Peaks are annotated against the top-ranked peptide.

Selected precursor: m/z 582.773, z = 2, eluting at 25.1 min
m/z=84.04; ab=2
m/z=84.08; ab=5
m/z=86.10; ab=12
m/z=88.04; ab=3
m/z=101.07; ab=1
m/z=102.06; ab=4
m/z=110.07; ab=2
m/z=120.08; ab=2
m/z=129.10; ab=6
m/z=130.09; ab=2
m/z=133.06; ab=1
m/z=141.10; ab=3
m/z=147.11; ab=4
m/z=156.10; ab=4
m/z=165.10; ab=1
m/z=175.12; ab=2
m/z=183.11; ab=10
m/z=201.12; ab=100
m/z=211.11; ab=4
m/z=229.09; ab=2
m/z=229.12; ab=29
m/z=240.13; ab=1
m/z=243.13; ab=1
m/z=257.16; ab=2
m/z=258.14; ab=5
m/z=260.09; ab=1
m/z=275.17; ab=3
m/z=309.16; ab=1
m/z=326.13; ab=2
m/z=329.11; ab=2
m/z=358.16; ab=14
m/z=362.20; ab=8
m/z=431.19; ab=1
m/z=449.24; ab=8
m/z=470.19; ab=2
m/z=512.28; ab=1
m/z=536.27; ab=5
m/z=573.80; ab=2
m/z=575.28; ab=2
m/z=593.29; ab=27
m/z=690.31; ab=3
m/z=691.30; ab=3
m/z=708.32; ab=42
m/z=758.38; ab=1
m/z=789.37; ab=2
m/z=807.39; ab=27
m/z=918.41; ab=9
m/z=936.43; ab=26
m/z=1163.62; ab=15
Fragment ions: 84.04 -> imm(E-18); 84.08 -> imm(K-17); 86.10 -> imm(L/I); 88.04 -> a1; 101.07 -> imm(Q); 102.06 -> imm(E); 129.10 -> y1-18; 130.09 -> y1-17; 147.11 -> y1; 201.12 -> a2; 211.11 -> b2-18; 229.12 -> b2; 243.13 -> int(IE); 257.16 -> y2-18; 258.14 -> y2-17; 260.09 -> int(DGS); 275.17 -> y2; 358.16 -> b3; 362.20 -> y3; 449.24 -> y4; 536.27 -> y5; 575.28 -> y6-18; 593.29 -> y6; 690.31 -> y7-18; 708.32 -> y7; 789.37 -> y8-18; 807.39 -> y8; 918.41 -> y9-18; 936.43 -> y9
Peptide call: DIEVDGSSSQK
Estimated confidence: 0.99
Molecular formula: C46H77N13O22
Explained intensity: 86%
Cleavages seen: 9 of 10
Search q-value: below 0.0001

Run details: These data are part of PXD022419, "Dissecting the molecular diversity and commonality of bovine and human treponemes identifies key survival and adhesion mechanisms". Protein cleavage by trypsin. Mass spectrometer: Q Exactive.